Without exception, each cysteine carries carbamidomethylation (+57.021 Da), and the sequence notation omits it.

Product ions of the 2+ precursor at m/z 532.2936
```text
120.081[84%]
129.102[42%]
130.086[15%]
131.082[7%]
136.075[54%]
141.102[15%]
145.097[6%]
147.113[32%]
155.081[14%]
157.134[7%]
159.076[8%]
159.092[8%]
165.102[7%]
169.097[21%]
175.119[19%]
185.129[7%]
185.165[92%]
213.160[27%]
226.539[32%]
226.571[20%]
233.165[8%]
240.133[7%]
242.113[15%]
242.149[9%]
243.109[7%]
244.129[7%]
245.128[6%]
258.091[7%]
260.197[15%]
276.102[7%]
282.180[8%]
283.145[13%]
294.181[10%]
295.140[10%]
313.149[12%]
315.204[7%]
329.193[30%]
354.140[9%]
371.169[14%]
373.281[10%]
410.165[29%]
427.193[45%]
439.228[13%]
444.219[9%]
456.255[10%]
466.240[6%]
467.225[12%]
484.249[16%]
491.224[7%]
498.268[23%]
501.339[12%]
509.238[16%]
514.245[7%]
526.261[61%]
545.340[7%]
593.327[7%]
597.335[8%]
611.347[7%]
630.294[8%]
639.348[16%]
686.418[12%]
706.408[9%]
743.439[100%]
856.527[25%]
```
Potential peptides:
1. QASALEAVFK: 50%
2. GARDYQILK: 10%
Different peptides fit this precursor.
What each peak is under the best match:
```text
120.081[84%] "F immonium"
129.102[42%] "y1-H2O+"
130.086[15%] "y1-NH3+"
131.082[7%] "?"
136.075[54%] "?"
141.102[15%] "?"
145.097[6%] "?"
147.113[32%] "y1+"
155.081[14%] "?"
157.134[7%] "?"
159.076[8%] "?"
159.092[8%] "?"
165.102[7%] "?"
169.097[21%] "?"
175.119[19%] "?"
185.129[7%] "?"
185.165[92%] "?"
213.160[27%] "?"
226.539[32%] "?"
226.571[20%] "?"
233.165[8%] "?"
240.133[7%] "?"
242.113[15%] "?"
242.149[9%] "?"
243.109[7%] "?"
244.129[7%] "?"
245.128[6%] "?"
258.091[7%] "?"
260.197[15%] "?"
276.102[7%] "?"
282.180[8%] "?"
283.145[13%] "?"
294.181[10%] "y2+"
295.140[10%] "?"
313.149[12%] "?"
315.204[7%] "?"
329.193[30%] "?"
354.140[9%] "?"
371.169[14%] "?"
373.281[10%] "?"
410.165[29%] "?"
427.193[45%] "?"
439.228[13%] "?"
444.219[9%] "?"
456.255[10%] "?"
466.240[6%] "?"
467.225[12%] "?"
484.249[16%] "?"
491.224[7%] "?"
498.268[23%] "?"
501.339[12%] "?"
509.238[16%] "?"
514.245[7%] "?"
526.261[61%] "?"
545.340[7%] "?"
593.327[7%] "y5+"
597.335[8%] "?"
611.347[7%] "?"
630.294[8%] "?"
639.348[16%] "?"
686.418[12%] "?"
706.408[9%] "y6+"
743.439[100%] "?"
856.527[25%] "?"
```

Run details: The analysed material came from Fervidobacterium pennivorans DSM 9078. Recorded for this sample: strain: DSM 9078; genome: CP003260. Proteins were subjected to digestion with trypsin. Instrument used: Orbitrap Exploris 480.